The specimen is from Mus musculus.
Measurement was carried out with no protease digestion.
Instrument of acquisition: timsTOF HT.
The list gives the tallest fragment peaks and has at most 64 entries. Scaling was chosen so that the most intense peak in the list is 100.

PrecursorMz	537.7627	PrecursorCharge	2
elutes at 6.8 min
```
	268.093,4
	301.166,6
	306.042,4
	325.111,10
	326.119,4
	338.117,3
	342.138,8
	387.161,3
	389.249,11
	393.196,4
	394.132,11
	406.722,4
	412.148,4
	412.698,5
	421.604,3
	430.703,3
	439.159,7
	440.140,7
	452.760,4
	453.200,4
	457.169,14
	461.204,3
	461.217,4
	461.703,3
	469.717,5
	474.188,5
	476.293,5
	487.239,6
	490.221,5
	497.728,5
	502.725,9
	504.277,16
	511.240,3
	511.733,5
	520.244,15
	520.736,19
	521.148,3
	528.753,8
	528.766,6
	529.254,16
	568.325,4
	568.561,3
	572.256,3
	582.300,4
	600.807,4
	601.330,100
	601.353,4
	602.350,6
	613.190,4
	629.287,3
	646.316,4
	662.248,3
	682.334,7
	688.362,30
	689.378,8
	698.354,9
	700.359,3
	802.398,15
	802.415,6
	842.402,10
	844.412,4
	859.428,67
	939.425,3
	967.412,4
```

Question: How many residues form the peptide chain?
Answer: It contains 10 residues.

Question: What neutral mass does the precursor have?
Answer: 1073.511 Da, the result of (m/z minus 1.00728) times 2.

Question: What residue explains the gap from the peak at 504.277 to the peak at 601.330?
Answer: Delta = 97.053; match: proline (P) (residue mass 97.053).

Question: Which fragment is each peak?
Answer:
mz,ion
389.25,y3 +TLR
504.28,y4 +D
601.33,y5 +P
301.17,y5(2+)
688.36,y6 +S
802.40,y7 +N
859.43,y8 +G
487.24,y9(2+) +N
387.16,b4
474.19,b5 +S
393.20,y7-17(2+)
842.40,y8-17
457.17,b5-17
528.75,precursor-18(2+)
529.25,precursor-17(2+)

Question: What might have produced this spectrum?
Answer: TNGNSPDTLR
Confidence in the match: 99%

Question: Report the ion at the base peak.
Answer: Peak at m/z 601.330, assigned y5: the last 5 residues (PDTLR), charge 1+.

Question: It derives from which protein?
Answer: Chymotrypsin-like elastase family member 2A (Cela2a, P05208), residues 167 to 176.